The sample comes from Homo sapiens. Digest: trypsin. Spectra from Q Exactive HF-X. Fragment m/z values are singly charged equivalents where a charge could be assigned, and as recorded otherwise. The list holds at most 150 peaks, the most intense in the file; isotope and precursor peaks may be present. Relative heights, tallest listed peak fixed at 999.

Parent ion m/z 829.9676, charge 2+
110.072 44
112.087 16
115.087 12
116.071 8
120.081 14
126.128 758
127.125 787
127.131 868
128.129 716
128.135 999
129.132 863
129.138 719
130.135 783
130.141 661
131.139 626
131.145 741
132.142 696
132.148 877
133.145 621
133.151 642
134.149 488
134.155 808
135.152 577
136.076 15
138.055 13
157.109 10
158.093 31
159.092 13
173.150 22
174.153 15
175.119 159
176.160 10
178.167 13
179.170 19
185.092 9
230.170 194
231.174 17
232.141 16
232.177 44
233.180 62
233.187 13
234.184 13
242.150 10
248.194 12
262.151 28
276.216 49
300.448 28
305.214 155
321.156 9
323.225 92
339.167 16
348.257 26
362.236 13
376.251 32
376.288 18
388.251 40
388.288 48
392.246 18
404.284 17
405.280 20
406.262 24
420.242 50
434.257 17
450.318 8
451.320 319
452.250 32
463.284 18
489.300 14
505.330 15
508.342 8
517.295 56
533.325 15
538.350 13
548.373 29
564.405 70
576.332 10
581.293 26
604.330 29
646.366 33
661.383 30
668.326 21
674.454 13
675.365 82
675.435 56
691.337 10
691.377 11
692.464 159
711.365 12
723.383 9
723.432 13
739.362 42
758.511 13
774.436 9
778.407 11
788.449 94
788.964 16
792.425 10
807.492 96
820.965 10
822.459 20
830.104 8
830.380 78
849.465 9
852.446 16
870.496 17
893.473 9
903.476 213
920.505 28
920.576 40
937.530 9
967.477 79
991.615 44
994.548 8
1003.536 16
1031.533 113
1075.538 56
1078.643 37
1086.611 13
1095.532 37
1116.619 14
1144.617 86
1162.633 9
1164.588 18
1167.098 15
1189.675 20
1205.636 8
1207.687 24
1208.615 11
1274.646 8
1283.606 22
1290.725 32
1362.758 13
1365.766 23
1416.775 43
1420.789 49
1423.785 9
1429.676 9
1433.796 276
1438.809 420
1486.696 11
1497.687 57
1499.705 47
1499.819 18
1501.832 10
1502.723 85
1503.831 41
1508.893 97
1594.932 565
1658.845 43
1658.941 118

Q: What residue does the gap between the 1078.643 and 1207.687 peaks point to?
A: The two peaks differ by 129.044; this matches glutamate (E), residue mass 129.043.

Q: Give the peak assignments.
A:
| m/z | ion |
|---|---|
| 451.320 | y1 |
| 564.405 | y2 |
| 692.464 | y3 |
| 807.492 | y4 |
| 920.576 | y5 |
| 991.615 | y6 |
| 1078.643 | y7 |
| 1207.687 | y8 |
| 452.250 | b1 |
| 581.293 | b2 |
| 668.326 | b3 |
| 739.362 | b4 |
| 852.446 | b5 |
| 967.477 | b6 |
| 1095.532 | b7 |
| 1208.615 | b8 |
| 674.454 | y3-H2O |
| 675.435 | y3-NH3 |
| 1189.675 | y8-H2O |
| 517.295 | b2-CH4SO |
| 604.330 | b3-CH4SO |
| 675.365 | b4-CH4SO |
| 788.449 | b5-CH4SO |
| 903.476 | b6-CH4SO |
| 1031.533 | b7-CH4SO |
| 1144.617 | b8-CH4SO |
| 711.365 | a4 |
| 820.965 | prec-H2O++ |
| 305.214 | intact tag |
| 126.128 | reporter ion |
| 127.125 | reporter ion |
| 127.131 | reporter ion |
| 128.129 | reporter ion |
| 128.135 | reporter ion |
| 129.132 | reporter ion |
| 129.138 | reporter ion |
| 130.135 | reporter ion |
| 130.141 | reporter ion |
| 131.139 | reporter ion |
| 131.145 | reporter ion |
| 132.142 | reporter ion |
| 132.148 | reporter ion |
| 133.145 | reporter ion |
| 133.151 | reporter ion |
| 134.149 | reporter ion |
| 134.155 | reporter ion |
| 135.152 | reporter ion |

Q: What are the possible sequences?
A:
1) (+304.21)-M(+15.99)ESALDQLK(+304.21)	0.99